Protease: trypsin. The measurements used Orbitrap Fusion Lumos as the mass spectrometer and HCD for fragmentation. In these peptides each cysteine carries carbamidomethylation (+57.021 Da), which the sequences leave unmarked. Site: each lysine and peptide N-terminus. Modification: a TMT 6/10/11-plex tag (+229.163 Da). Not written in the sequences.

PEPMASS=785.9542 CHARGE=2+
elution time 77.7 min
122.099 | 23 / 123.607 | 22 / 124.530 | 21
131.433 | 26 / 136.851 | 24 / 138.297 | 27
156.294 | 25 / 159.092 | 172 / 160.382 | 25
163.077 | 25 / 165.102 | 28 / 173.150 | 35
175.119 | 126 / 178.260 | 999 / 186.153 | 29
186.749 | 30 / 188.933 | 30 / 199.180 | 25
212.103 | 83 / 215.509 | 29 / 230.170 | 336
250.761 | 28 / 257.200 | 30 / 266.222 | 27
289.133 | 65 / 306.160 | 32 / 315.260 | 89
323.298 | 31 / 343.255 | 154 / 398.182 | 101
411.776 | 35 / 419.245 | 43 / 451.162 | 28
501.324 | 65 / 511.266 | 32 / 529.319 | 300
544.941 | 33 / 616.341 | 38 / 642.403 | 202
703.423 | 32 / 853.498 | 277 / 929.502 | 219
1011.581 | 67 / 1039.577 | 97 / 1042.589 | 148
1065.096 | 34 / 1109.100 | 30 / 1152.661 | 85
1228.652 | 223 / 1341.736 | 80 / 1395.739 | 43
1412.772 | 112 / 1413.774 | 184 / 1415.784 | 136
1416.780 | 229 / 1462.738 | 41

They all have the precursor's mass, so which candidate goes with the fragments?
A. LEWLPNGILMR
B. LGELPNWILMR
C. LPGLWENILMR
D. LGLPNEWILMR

Answer: B
Count the b and y ions that match: 7 for A, 12 for B, 7 for C and 8 for D.

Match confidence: secure, 99%
Peak identities: 159.09 imm. W; 175.12 y1; 212.10 int. PN; 230.17 whole tag; 289.13 y2-NH3; 306.16 y2; 315.26 a1; 343.26 b1; 398.18 int. PNW; 419.25 y3; 501.32 a3; 511.27 int. LPNW; 529.32 b3; 642.40 b4; 853.50 b6; 929.50 y7; 1011.58 a7; 1039.58 b7; 1042.59 y8; 1152.66 b8; 1228.65 y10